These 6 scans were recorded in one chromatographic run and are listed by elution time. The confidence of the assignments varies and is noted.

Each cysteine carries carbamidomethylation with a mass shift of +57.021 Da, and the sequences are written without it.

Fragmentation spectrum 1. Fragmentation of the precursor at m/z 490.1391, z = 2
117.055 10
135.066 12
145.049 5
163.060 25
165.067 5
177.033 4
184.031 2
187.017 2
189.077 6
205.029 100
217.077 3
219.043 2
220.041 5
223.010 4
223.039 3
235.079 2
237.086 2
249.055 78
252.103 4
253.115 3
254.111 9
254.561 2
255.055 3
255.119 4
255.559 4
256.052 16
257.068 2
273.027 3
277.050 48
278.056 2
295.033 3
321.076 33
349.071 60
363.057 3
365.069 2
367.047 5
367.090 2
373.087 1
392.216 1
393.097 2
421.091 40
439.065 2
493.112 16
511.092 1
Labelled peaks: nothing assigned
Match: unassigned

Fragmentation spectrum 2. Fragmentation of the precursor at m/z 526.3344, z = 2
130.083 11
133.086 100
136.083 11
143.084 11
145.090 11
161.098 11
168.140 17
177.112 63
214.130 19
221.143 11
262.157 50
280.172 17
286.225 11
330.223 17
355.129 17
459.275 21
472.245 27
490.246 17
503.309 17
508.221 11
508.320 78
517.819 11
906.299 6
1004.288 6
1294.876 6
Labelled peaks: nothing assigned
Match: unknown

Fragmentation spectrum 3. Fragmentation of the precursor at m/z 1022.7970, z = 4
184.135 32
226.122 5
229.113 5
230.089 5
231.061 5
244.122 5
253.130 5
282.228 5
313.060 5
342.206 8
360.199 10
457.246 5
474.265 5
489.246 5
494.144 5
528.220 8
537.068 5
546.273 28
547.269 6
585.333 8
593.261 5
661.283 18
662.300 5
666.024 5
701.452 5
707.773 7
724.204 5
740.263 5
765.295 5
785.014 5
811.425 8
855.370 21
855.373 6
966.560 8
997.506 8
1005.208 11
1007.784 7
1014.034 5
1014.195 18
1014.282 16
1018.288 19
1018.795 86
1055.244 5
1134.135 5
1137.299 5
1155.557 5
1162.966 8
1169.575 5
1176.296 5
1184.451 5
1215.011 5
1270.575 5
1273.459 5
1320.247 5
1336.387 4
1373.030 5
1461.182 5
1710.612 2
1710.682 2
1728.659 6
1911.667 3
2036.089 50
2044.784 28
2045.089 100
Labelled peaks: nothing assigned
Match: unassigned

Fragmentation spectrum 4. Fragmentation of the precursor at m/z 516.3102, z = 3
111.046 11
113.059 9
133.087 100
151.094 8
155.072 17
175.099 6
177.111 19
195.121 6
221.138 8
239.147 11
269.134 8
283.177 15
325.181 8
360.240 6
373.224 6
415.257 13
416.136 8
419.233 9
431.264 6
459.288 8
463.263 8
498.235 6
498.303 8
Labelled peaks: nothing assigned
Match: unassigned

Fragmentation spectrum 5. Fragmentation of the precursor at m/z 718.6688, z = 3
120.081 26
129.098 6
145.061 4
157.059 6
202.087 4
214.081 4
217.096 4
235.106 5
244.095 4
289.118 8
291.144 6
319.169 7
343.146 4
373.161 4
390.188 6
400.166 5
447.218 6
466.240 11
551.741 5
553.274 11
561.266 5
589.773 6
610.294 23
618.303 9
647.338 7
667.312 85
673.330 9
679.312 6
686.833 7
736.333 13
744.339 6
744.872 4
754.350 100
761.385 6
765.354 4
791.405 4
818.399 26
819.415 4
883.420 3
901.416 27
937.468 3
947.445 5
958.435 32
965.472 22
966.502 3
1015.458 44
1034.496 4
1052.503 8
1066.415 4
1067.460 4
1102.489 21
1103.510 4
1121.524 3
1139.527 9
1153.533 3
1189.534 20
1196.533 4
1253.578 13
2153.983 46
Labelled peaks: nothing assigned
Match: not identified

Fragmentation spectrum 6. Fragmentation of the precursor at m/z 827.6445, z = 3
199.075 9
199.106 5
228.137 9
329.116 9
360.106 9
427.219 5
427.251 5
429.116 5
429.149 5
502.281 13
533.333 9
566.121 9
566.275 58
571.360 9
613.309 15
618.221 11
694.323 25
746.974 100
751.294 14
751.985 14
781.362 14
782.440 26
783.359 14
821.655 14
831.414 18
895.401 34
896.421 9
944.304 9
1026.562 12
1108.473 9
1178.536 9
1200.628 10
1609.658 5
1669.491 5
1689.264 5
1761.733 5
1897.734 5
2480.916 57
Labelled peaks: nothing assigned
Match: unknown

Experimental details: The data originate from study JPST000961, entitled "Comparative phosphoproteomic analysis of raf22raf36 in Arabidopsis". The specimen is from Arabidopsis thaliana. Proteolysis was carried out with trypsin. Run on TripleTOF 5600.